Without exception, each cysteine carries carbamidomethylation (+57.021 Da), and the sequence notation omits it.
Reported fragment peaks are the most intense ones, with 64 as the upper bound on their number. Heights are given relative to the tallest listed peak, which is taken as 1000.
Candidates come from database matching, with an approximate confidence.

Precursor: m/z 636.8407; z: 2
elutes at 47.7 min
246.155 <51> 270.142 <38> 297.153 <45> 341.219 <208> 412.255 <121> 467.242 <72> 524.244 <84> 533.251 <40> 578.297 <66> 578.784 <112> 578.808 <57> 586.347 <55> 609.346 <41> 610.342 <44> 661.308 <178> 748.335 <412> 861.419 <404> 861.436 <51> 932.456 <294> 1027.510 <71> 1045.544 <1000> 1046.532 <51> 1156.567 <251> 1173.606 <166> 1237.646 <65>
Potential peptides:
#1 VQLALSHYDAR (prob. 0.99)
Mods: none
Chemical formula: C56H89N17O17
Matched intensity: 86%
Cleavages seen: 8 of 10
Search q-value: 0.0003
Order taken from the database: Y8-D9, A10-R11
Identified fragments:
246.155 <51>(y2) 270.142 <38>(none) 297.153 <45>(none) 341.219 <208>(b3) 412.255 <121>(b4) 467.242 <72>(none) 524.244 <84>(y4) 533.251 <40>(none) 578.297 <66>(y10-18(2+)) 578.784 <112>(y10-17(2+)) 578.808 <57>(none) 586.347 <55>(none) 609.346 <41>(none) 610.342 <44>(none) 661.308 <178>(y5) 748.335 <412>(y6) 861.419 <404>(y7) 861.436 <51>(none) 932.456 <294>(y8) 1027.510 <71>(b9) 1045.544 <1000>(y9) 1046.532 <51>(none) 1156.567 <251>(y10-17) 1173.606 <166>(y10) 1237.646 <65>(none)

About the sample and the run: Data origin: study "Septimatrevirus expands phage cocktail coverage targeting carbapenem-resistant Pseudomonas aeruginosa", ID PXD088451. Proteolysis was carried out with trypsin. MS instrument: timsTOF HT.